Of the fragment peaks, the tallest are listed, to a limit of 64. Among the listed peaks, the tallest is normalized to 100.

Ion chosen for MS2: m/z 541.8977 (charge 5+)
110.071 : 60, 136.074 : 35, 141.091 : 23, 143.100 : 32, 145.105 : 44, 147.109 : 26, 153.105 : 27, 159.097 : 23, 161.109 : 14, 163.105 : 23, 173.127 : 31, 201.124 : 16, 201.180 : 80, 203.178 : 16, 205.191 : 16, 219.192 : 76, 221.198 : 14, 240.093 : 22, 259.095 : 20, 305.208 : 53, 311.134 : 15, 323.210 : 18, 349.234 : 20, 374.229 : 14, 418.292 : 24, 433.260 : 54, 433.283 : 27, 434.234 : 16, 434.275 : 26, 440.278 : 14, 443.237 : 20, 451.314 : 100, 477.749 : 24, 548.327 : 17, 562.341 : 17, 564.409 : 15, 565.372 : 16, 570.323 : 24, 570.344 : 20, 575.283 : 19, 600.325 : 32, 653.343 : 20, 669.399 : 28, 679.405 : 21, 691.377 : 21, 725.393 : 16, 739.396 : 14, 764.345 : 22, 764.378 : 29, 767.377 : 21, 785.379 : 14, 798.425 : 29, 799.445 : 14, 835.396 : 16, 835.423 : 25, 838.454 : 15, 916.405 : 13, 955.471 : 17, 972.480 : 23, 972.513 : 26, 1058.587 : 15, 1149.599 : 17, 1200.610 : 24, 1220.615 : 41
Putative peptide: (+304.21)-QHVESSLGGVTVEQAISNNK(+304.21) (confidence 0.90)
PTMs: an iTRAQ 8-plex tag on the N-terminus and an iTRAQ 8-plex tag on K20
Theoretical neutral mass: 2704.4605 Da
Intensity explained: 27%
Cleavages seen: 9 of 19
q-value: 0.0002
From protein: Lipoxygenase (Ahy_A09g045482, A0A445BMH6)
Position in protein: 413-432
Order not fixed by the main ion series: Q1-H2, L7-G9, V10-S17
Labelled peaks: 110.071 [Imm-H] | 434.234 [b5-H2O++] | 443.237 [b5++] | 451.314 [y1] | 477.749 [b6-H2O++] | 548.327 [y2-NH3] | 565.372 [y2] | 570.323 [b2] | 600.325 [b9++] | 669.399 [b3] | 679.405 [y3] | 691.377 [b11-H2O++] | 798.425 [b4] | 955.471 [b6-NH3] | 972.513 [b6]

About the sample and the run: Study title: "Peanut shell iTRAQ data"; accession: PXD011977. The sample material stems from Arachis hypogaea. The enzyme used for digestion was trypsin. What were the spectra measured on? TripleTOF 5600.